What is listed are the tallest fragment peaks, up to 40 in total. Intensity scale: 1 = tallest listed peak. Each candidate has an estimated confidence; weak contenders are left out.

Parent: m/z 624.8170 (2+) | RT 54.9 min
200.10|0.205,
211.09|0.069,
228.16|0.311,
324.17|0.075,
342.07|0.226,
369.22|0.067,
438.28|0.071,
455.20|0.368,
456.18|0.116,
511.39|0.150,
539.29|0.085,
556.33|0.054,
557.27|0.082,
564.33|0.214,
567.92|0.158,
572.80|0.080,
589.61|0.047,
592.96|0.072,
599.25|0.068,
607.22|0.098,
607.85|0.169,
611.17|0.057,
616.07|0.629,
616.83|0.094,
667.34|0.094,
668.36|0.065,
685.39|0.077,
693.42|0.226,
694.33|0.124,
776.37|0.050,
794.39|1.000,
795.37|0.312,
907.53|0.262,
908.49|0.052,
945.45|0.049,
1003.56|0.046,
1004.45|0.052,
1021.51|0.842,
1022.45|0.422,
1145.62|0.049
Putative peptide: NINLTEEM(+15.99)LR 99%
PTMs: oxidation on M8 | Formula: C51H89N15O19S | Precursor error: +1.2 ppm | Explained intensity: 86% | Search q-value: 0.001 | Protein match: SPbeta prophage-derived glycosyltransferase SunS (sunS, O31986) | Protein positions: 236-245 | Taxon: Bacillus subtilis | Measured neutral mass: 1247.619 Da
Ions assigned:
200.10|0.205 [a2],
211.09|0.069 [b2-17],
228.16|0.311 [b2],
324.17|0.075 [b3-18],
342.07|0.226 [b3],
369.22|0.067 [unassigned],
438.28|0.071 [b4-17],
455.20|0.368 [b4],
456.18|0.116 [b4 isotope],
511.39|0.150 [y8(2+)],
539.29|0.085 [b5-17],
556.33|0.054 [b5],
557.27|0.082 [unassigned],
564.33|0.214 [y4],
567.92|0.158 [y9(2+)],
572.80|0.080 [unassigned],
589.61|0.047 [unassigned],
592.96|0.072 [unassigned],
599.25|0.068 [unassigned],
607.22|0.098 [unassigned],
607.85|0.169 [unassigned],
611.17|0.057 [unassigned],
616.07|0.629 [p-18(2+)],
616.83|0.094 [unassigned],
667.34|0.094 [b6-18],
668.36|0.065 [unassigned],
685.39|0.077 [b6],
693.42|0.226 [y5],
694.33|0.124 [y5 isotope],
776.37|0.050 [y6-18],
794.39|1.000 [y6],
795.37|0.312 [y6 isotope],
907.53|0.262 [y7],
908.49|0.052 [y7 isotope],
945.45|0.049 [unassigned],
1003.56|0.046 [y8-18],
1004.45|0.052 [y8-17],
1021.51|0.842 [y8],
1022.45|0.422 [y8 isotope],
1145.62|0.049 [unassigned]

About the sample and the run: The biological material was derived from Bacillus subtilis subsp. subtilis str. 168. Pull-down eluates separated by SDS-PAGE; gel bands in-gel trypsin digested, C18 StageTip cleanup; nano-RSLC on Acclaim PepMap C18 50 cm column; Q Exactive HF or LTQ Orbitrap Velos, data-dependent top10 HCD. Cleaved with trypsin. The method of fragmentation was CID. MS2 resolution: low (0.5 m/z tolerance).